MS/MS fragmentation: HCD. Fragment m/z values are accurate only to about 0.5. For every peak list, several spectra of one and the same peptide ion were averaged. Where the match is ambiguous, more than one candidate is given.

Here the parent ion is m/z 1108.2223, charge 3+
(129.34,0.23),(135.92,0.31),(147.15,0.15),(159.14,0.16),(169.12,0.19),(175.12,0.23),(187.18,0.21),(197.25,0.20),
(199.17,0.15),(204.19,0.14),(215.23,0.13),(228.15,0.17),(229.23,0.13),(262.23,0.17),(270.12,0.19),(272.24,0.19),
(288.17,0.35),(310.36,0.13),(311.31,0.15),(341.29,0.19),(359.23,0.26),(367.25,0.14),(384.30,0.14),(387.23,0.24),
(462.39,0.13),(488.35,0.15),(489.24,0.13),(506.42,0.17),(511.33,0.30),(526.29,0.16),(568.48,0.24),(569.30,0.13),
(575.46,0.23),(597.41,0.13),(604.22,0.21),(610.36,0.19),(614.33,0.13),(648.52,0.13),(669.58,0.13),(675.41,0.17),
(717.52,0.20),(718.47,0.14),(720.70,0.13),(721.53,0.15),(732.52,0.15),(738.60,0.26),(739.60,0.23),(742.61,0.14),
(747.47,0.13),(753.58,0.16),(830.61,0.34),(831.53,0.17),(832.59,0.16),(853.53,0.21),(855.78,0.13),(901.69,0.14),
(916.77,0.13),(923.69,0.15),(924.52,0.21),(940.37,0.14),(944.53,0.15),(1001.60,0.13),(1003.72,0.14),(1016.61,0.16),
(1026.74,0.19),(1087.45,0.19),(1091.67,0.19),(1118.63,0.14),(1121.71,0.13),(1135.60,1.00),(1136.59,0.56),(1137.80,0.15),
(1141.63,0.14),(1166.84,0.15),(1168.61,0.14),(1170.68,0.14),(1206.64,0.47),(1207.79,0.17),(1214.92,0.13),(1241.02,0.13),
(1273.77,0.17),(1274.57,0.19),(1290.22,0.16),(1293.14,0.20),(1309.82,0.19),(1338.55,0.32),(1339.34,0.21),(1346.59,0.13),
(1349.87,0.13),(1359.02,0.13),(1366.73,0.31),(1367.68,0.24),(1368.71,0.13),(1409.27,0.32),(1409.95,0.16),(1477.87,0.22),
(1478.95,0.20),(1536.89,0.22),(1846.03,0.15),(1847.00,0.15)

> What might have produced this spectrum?
ATDVFNPGTPNHLLPVLGLC(+57.02)APNADQVNSYK (prob. 0.99)

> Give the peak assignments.
147.15 [y1]; 310.36 [y2]; 199.17 [y3^2+]; 511.33 [y4]; 610.36 [y5]; 738.60 [y6]; 853.53 [y7]; 924.52 [y8]; 1135.60 [y10]; 568.48 [y10^2+]; 1206.64 [y11]; 1366.73 [y12]; 1536.89 [y14]; 1846.03 [y17]; 923.69 [y17^2+]; 1338.55 [y25^2+]; 288.17 [b3]; 387.23 [b4]; 648.52 [b6]; 1477.87 [b14]; 1293.14 [b25^2+]; 1118.63 [y10-NH3]; 359.23 [a4]; 1136.59 [y10 isotope]; 1207.79 [y11 isotope]; 1367.68 [y12 isotope]; 1478.95 [b14 isotope]; 1847.00 [y17 isotope]

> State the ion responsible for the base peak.
That's y10 at m/z 1135.60, in other words the last 10 residues (PNADQVNSYK), charge 1+.

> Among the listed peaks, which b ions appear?
b3, b4, b6, b14 and b25.